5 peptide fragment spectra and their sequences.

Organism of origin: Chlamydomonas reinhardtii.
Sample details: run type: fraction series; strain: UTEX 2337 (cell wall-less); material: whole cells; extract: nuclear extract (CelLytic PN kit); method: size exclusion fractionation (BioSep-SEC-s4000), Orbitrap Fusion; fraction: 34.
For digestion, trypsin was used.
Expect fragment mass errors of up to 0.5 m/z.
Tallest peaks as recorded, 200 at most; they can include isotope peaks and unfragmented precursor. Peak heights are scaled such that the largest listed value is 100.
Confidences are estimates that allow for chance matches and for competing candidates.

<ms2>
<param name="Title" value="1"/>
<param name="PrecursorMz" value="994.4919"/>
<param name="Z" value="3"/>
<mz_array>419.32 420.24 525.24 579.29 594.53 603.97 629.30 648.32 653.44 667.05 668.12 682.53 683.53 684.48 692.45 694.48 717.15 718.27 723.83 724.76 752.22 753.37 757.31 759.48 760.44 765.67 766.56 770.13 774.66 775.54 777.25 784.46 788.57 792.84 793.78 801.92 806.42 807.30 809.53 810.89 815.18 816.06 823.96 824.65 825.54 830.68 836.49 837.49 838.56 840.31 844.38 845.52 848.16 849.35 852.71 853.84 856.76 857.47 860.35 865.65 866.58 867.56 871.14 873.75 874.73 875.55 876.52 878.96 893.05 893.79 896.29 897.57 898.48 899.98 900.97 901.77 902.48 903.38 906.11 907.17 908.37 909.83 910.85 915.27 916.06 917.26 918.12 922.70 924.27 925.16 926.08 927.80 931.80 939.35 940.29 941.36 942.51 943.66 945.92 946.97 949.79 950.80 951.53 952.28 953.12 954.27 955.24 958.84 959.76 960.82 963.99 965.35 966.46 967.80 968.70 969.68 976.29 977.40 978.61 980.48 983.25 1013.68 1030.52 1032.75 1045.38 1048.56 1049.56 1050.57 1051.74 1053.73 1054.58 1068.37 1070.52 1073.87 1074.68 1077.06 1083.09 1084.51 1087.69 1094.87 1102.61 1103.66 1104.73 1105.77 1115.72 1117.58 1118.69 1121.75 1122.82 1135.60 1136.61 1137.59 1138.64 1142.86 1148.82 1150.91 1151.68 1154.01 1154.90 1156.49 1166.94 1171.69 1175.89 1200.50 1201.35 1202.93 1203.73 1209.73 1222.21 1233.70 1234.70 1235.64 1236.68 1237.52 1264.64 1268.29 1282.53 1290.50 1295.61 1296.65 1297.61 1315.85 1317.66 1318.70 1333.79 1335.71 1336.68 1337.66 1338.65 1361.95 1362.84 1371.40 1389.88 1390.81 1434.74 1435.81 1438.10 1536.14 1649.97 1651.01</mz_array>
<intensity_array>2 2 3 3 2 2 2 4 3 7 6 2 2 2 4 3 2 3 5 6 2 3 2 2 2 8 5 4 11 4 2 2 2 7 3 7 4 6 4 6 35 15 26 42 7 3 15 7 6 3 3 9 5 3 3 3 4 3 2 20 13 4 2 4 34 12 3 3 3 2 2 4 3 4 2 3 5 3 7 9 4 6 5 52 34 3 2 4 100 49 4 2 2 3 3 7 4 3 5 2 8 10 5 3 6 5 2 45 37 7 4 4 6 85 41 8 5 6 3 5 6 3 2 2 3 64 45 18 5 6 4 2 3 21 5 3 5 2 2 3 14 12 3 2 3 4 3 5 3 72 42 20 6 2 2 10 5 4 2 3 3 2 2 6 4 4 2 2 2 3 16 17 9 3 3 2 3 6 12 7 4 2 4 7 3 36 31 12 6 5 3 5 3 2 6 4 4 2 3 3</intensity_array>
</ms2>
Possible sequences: {"LKNNLVGHHGYVNTVTVSPDGSLC[Carbamidomethyl]ASGGK": "90%"}
Order not shown by the fragments: L1-V6, G7-H9, G10-Y11, V12-T14, G21-S22, A25-K29
Labelled peaks: 419.32 -> y(5), 579.29 -> y(6), 682.53 -> b(6), 692.45 -> y(7), 774.66 -> b(14)++, 815.18 -> b(15)-H2O++, 823.96 -> b(15)++, 836.49 -> y(9), 837.49 -> y(9) isotope, 865.65 -> b(16)-H2O++, 874.73 -> b(16)++, 915.27 -> b(17)-H2O++, 924.27 -> b(17)++, 951.53 -> y(10), 958.84 -> b(18)-H2O++, 967.80 -> b(18)++, 1013.68 -> b(9), 1048.56 -> y(11), 1049.56 -> y(11) isotope, 1073.87 -> b(20)++, 1135.60 -> y(12), 1136.61 -> y(12) isotope, 1150.91 -> y(23)++, 1233.70 -> b(11), 1234.70 -> y(13), 1335.71 -> y(14), 1336.68 -> y(14) isotope

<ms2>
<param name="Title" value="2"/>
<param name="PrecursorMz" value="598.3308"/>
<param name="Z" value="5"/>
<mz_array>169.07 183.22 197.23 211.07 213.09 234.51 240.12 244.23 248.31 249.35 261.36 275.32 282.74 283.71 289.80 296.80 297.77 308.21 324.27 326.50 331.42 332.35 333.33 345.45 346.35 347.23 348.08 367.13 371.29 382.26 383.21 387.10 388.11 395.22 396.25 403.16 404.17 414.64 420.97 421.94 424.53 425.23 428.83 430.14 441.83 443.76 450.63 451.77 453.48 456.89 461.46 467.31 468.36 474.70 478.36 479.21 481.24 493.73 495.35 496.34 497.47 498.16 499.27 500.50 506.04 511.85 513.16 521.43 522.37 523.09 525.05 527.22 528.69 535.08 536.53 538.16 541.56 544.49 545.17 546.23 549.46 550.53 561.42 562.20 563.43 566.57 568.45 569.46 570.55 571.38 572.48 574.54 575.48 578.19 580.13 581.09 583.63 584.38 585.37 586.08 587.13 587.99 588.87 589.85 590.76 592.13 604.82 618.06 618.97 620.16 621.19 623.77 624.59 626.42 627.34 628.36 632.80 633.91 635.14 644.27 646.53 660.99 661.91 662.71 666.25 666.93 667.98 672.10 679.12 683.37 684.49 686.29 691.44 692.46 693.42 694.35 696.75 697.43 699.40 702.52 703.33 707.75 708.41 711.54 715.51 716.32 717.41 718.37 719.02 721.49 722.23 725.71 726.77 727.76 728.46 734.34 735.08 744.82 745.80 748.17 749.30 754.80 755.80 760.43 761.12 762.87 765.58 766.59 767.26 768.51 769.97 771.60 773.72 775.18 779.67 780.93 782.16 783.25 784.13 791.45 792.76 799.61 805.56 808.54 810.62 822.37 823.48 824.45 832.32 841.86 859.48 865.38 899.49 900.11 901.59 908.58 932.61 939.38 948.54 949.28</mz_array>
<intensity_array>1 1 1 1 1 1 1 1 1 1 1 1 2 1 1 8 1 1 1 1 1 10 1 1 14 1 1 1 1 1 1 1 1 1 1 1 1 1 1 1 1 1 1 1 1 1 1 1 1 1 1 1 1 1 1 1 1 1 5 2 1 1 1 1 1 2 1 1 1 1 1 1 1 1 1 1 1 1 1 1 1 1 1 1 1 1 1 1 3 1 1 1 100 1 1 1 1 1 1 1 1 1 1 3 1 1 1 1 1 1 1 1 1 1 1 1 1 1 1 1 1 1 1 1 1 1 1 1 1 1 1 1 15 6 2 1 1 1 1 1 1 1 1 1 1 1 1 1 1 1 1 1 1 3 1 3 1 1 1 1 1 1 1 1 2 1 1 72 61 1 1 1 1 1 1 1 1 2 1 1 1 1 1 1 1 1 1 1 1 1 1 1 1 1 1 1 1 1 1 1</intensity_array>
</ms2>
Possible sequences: {"AGRPIPVPGSGQQVTQLGHVKDLSTAFVK": "90%"}
Order not shown by the fragments: A1-I5, G9-K29
Labelled peaks: 296.80 -> b(6)++, 346.35 -> b(7)++, 495.35 -> b(5), 496.34 -> b(5) isotope, 575.48 -> b(6)-NH3, 691.44 -> b(7), 692.46 -> b(7) isotope, 734.34 -> y(21)+++, 766.59 -> y(22)+++

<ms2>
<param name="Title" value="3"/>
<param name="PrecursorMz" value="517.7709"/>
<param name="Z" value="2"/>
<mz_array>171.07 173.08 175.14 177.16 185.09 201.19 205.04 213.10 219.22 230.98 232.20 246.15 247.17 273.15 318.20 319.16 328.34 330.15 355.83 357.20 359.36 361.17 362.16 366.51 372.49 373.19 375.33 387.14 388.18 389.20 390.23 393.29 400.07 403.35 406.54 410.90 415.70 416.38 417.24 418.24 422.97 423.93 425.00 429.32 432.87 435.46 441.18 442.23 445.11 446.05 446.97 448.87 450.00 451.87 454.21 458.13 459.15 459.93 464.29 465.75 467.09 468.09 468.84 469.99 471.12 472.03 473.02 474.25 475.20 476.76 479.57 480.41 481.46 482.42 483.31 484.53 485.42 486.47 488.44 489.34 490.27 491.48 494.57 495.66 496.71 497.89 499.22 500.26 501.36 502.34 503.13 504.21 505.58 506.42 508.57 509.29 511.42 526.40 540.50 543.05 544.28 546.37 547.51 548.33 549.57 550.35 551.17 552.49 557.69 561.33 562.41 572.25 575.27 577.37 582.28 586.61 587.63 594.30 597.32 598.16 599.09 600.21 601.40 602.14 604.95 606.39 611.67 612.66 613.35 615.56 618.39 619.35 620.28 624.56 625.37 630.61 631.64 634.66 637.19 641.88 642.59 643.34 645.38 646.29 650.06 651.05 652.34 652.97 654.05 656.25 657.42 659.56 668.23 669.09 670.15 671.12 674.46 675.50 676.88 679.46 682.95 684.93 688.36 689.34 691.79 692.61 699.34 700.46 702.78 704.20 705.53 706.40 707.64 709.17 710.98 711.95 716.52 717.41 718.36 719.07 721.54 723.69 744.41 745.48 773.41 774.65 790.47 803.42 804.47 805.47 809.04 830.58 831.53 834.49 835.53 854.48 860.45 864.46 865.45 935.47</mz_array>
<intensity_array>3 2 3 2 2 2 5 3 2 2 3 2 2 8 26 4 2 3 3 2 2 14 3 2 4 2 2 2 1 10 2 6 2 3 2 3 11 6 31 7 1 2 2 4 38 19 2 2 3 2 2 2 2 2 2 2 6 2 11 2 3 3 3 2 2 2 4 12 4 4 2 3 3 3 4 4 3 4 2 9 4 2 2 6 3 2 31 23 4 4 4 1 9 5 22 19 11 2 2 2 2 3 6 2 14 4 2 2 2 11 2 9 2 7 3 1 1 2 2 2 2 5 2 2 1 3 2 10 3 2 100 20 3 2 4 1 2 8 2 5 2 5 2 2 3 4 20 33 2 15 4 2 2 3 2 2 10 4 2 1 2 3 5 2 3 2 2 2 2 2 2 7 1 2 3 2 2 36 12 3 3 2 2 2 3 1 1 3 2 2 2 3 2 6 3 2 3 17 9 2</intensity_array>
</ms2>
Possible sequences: {"VAFVEQWR": "90%"}
Order not shown by the fragments: none
Labelled peaks: 171.07 -> b(2), 175.14 -> y(1), 318.20 -> b(3), 361.17 -> y(2), 362.16 -> y(2) isotope, 417.24 -> b(4), 418.24 -> b(4) isotope, 432.87 -> y(6)++, 489.34 -> y(3), 490.27 -> y(3) isotope, 546.37 -> b(5), 618.39 -> y(4), 619.35 -> y(4) isotope, 674.46 -> b(6), 675.50 -> b(6) isotope, 699.34 -> y(5)-H2O, 717.41 -> y(5), 718.36 -> y(5) isotope, 860.45 -> b(7), 864.46 -> y(6), 865.45 -> y(6) isotope, 935.47 -> y(7)

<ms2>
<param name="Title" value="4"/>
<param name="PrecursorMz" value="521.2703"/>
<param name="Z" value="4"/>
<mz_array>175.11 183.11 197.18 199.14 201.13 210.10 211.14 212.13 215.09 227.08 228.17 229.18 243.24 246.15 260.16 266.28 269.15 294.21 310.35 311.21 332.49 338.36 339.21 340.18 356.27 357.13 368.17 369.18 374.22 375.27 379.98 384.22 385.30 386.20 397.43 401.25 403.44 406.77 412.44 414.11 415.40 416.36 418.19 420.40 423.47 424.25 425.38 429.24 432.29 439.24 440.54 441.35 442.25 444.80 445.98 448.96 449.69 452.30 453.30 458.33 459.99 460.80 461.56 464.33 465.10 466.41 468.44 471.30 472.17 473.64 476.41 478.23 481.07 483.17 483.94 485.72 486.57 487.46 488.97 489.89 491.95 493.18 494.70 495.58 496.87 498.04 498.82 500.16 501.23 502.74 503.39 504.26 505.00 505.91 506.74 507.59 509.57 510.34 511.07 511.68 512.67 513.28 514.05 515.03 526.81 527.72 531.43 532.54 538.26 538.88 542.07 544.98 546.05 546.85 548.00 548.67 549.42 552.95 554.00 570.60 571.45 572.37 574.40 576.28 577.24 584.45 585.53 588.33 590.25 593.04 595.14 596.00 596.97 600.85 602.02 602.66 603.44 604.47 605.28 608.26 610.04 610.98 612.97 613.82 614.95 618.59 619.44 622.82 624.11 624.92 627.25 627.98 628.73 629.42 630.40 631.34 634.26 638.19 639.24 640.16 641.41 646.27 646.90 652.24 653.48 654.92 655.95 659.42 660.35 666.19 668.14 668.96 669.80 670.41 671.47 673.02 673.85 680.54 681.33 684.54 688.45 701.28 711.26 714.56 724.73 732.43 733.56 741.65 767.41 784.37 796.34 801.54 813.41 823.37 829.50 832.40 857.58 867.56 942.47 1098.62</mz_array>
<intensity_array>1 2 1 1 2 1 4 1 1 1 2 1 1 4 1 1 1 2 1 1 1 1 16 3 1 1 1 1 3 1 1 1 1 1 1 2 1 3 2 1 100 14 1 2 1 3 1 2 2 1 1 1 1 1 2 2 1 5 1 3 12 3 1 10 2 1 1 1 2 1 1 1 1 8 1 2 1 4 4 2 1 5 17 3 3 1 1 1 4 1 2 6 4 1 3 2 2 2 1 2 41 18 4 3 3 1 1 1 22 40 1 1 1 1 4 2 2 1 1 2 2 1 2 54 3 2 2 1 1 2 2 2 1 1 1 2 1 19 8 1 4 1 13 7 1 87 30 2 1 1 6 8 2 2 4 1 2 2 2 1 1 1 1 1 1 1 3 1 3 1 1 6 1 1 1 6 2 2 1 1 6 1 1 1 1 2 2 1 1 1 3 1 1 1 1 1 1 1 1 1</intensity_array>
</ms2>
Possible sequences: {"EVQIMHHLAGHPNVVC[Carbamidomethyl]LK": "95%"}
Order not shown by the fragments: E1-Q3, M5-H6, G10-H11, N13-K18
Labelled peaks: 201.13 -> a(2), 339.21 -> b(3)-H2O, 415.40 -> y(7)++, 452.30 -> b(4)-H2O, 453.30 -> b(4)-H2O isotope, 494.70 -> b(8)++ or y(13)+++, 512.67 -> y(9)++, 538.26 -> y(14)+++, 548.00 -> y(10)++, 576.28 -> y(15)+++, 604.47 -> y(11)++, 618.59 -> y(5) or b(11)-H2O++, 673.02 -> y(12)++, 732.43 -> y(6)

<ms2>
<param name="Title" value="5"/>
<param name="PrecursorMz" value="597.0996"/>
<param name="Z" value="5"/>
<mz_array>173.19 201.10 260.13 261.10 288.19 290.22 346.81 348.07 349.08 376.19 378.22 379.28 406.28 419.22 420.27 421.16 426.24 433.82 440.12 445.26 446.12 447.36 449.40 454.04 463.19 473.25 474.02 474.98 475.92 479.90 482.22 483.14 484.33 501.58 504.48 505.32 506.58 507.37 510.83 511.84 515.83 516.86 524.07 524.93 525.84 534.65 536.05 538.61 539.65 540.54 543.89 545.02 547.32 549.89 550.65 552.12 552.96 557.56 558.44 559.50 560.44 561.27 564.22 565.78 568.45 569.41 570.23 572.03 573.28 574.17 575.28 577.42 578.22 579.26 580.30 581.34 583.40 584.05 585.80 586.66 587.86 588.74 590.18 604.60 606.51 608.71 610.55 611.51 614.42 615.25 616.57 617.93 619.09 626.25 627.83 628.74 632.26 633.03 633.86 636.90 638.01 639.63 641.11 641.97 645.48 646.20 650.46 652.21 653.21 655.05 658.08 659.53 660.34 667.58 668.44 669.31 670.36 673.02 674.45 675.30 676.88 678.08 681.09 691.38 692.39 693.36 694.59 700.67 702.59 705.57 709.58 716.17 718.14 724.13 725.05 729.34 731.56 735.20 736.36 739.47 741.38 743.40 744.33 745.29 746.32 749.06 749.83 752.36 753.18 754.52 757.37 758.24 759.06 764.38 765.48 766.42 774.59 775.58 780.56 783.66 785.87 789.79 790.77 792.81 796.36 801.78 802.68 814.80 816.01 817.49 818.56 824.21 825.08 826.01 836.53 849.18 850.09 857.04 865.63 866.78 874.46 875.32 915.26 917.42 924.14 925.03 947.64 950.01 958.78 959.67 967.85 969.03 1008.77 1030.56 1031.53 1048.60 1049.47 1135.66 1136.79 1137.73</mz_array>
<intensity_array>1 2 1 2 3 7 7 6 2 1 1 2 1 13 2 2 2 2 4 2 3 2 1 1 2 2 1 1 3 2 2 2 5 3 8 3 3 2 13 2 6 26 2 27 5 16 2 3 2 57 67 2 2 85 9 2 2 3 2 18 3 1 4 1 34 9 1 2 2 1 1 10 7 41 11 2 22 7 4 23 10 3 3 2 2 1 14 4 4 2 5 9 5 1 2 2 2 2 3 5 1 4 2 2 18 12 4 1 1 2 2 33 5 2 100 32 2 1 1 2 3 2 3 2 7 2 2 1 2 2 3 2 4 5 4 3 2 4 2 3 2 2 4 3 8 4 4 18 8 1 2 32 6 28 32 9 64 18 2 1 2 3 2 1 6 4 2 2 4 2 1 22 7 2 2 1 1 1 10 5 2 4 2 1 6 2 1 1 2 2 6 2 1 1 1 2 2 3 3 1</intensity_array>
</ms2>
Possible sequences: {"LKNNLVGHHGYVNTVTVSPDGSLC[Carbamidomethyl]ASGGK": "99%"}
Order not shown by the fragments: L1-L5, V6-G7, H8-T14, T16-V17, P19-S22, A25-S26, G27-K29
Labelled peaks: 261.10 -> y(3), 419.22 -> y(5), 420.27 -> y(5) isotope, 516.86 -> b(14)+++, 524.93 -> y(11)++, 549.89 -> b(15)+++, 568.45 -> y(12)++, 579.26 -> y(6), 580.30 -> y(6) isotope, 583.40 -> b(5), 645.48 -> b(18)+++, 659.53 -> y(14)-H2O++, 668.44 -> y(14)++, 692.39 -> y(7), 693.36 -> y(7) isotope, 739.47 -> b(7), 764.38 -> b(22)+++, 765.48 -> b(14)-H2O++, 774.59 -> b(14)++, 824.21 -> b(15)++, 865.63 -> b(16)-H2O++, 1048.60 -> y(11), 1049.47 -> y(11) isotope